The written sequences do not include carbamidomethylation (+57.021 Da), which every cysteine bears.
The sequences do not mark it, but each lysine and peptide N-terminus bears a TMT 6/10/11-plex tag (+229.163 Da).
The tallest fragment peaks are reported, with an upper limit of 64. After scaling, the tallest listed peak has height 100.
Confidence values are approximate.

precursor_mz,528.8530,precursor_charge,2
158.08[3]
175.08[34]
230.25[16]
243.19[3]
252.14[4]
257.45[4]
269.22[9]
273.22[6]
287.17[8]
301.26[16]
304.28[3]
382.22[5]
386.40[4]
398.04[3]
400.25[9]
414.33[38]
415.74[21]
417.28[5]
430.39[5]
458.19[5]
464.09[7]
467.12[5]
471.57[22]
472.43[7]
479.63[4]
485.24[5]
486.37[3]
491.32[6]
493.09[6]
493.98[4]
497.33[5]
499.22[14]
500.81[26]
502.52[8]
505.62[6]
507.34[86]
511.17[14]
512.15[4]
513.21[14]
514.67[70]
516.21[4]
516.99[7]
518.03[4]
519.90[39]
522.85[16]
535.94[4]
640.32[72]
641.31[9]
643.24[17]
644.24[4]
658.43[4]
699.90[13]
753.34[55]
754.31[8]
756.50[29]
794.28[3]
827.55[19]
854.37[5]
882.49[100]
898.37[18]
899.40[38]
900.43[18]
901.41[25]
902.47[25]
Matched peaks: 175.08 = y1 +R; 304.28 = y2 +E; 417.28 = y3 +L; 643.24 = y5 +LL; 756.50 = y6 +L; 301.26 = b1 +A; 414.33 = b2 +L; 640.32 = b4 +LL; 753.34 = b5 +L; 882.49 = b6 +E; 158.08 = y1-NH3; 287.17 = y2-NH3; 400.25 = y3-NH3; 513.21 = y4-NH3; 273.22 = a1; 499.22 = a3; 519.90 = precursor-H2O++; 641.31 = b4 M+1; 644.24 = y5 M+1; 754.31 = b5 M+1
Candidate: ALLLLER (confidence 90%)
Mods: only the fixed ones
Molecular formula: C46[13C]4H90N11[15N]O12
Precursor mass error: +0.8 ppm
Matched intensity: 46%
Measured neutral mass: 1055.691 Da
Order not shown by the fragments: none

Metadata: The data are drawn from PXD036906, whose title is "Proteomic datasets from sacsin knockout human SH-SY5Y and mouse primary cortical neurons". The sample was sourced from Mus musculus. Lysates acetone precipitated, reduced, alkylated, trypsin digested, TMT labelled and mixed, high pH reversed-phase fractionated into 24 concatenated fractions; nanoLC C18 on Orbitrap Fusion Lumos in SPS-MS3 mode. The digestion used trypsin. Note that fragmentation was by CID. Fragments were measured at unit resolution, so match them within 0.5 m/z.